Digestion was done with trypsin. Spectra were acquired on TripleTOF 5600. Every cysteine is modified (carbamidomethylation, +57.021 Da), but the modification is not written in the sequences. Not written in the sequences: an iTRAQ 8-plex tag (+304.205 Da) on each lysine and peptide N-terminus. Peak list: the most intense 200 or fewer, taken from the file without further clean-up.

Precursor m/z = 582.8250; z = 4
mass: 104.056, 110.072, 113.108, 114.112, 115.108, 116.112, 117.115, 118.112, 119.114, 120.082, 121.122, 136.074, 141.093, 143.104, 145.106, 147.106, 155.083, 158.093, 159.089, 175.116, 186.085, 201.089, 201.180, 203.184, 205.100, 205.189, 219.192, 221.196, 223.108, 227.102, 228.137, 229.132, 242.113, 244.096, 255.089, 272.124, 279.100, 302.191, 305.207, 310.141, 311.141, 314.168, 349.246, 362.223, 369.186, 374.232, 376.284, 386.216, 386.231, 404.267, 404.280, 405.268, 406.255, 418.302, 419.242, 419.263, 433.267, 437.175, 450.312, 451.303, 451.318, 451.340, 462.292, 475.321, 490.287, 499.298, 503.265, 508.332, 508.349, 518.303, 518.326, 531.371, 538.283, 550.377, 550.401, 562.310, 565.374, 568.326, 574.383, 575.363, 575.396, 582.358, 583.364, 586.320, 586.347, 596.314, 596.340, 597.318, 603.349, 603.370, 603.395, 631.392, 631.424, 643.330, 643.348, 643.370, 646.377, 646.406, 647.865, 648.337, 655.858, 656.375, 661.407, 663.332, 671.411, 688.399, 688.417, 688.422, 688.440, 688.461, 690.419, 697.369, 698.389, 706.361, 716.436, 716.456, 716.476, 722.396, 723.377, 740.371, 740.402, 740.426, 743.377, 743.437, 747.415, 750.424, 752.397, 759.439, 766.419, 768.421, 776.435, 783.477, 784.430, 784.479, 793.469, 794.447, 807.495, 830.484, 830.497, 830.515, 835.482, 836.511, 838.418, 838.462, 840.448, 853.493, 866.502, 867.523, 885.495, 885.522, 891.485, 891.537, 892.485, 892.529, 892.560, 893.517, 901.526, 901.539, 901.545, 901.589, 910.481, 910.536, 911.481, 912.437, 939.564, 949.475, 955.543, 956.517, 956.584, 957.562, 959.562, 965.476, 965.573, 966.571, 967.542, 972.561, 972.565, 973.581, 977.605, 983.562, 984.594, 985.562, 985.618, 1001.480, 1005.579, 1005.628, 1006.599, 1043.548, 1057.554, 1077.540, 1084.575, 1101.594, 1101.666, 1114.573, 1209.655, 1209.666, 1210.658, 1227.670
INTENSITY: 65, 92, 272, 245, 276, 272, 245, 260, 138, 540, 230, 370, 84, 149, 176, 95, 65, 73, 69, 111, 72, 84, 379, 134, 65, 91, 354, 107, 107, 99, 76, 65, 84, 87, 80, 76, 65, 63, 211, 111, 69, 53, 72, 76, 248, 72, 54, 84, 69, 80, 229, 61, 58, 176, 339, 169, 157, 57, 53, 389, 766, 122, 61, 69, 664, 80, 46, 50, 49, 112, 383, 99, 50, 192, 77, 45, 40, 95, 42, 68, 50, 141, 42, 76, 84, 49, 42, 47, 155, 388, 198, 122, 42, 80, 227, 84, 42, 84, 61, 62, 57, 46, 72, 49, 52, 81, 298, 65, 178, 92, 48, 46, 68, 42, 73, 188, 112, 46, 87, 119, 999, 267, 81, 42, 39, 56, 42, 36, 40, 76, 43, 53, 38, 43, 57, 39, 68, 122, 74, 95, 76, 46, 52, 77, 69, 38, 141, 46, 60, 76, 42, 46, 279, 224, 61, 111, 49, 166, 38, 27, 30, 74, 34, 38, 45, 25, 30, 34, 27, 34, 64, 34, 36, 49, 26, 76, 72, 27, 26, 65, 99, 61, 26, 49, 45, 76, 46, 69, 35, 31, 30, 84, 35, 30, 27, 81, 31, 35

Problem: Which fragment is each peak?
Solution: 451.318 is y1+ +K, 550.377 is y2+ +V, 793.469 is y4+ +DQ, 956.517 is y5+ +Y, 1043.548 is y6+ +S, 1114.573 is y7+ +A, 1227.670 is y8+ +L, 419.263 is b1+ +N, 490.287 is b2+ +A, 603.370 is b3+ +I, 716.456 is b4+ +I, 830.497 is b5+ +N, 901.539 is b6+ +A, 972.565 is b7+ +A, 1101.594 is b8+ +E, 661.407 is y3-NH3+, 776.435 is y4-NH3+, 1209.666 is y8-H2O+, 1210.658 is y8-NH3+, 911.481 is y14-NH3++, 586.347 is b3-NH3+, 955.543 is b7-NH3+, 1084.575 is b8-NH3+, 462.292 is a2+, 688.461 is a4+, 272.124 is int(AAE), 314.168 is int(AEL), 136.074 is Imm-Y, 113.108 is reporter, 114.112 is reporter, 115.108 is reporter, 116.112 is reporter, 117.115 is reporter, 118.112 is reporter, 119.114 is reporter, 121.122 is reporter

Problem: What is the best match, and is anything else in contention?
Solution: NAIINAAELASYDQVK
Posterior probability: 0.99
Lower-ranked matches: none

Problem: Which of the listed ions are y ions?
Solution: y1, y2, y4, y5, y6, y7 and y8.

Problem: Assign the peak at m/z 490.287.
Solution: The identity of the m/z 490.287 peak is b2+: the first 2 residues (NA), charge 1+.

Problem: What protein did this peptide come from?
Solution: Mitochondrial uncoupling protein (Ahy_A02g006905, A0A445EB17), residues 189 to 204 (other genes whose proteins hold it: 4).